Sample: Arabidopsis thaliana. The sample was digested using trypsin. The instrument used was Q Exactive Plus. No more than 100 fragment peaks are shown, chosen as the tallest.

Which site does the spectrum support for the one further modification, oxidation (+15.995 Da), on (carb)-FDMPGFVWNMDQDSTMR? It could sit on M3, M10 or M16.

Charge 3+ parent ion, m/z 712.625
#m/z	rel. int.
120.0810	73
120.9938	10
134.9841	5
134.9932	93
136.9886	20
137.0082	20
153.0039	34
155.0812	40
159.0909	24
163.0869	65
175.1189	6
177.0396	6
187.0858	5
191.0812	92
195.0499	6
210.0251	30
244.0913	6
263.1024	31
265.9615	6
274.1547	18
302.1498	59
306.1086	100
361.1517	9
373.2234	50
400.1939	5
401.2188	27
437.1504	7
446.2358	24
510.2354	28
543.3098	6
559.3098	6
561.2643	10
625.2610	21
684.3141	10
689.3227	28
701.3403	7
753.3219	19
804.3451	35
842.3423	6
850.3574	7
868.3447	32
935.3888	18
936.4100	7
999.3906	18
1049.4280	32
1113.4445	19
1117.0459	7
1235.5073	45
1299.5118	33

y4 at 510.2354, y5 at 625.2610 and y7 at 868.3447 can be matched with the modification on M16, but not with it on M10. ion(s): y4 at 510.2354, y7 at 868.3447 and y10 at 1299.5118 | fits: M16 | does not fit: M3. With the modification at M16, the peptide reads (carb)-FDMPGFVWNMDQDSTM(ox)R.

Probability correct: 0.90
Ion assignments:
Imm-F 120.0810
internal PG 155.0812
Imm-W 159.0909
a1 163.0869
y1 175.1189
b1 191.0812
internal DQ 244.0913
internal PGF 302.1498
b2 306.1086
internal PGFV 401.2188
b3 437.1504
y4-CH4SO 446.2358
y4 510.2354
y5-CH4SO 561.2643
y5 625.2610
y6-CH4SO 689.3227
internal PGFVWN 701.3403
y6 753.3219
y7-CH4SO 804.3451
y14^2 850.3574
y7 868.3447
y8-CH4SO 935.3888
y8 999.3906
y9-CH4SO 1049.4280
y9 1113.4445
y10-CH4SO 1235.5073
y10 1299.5118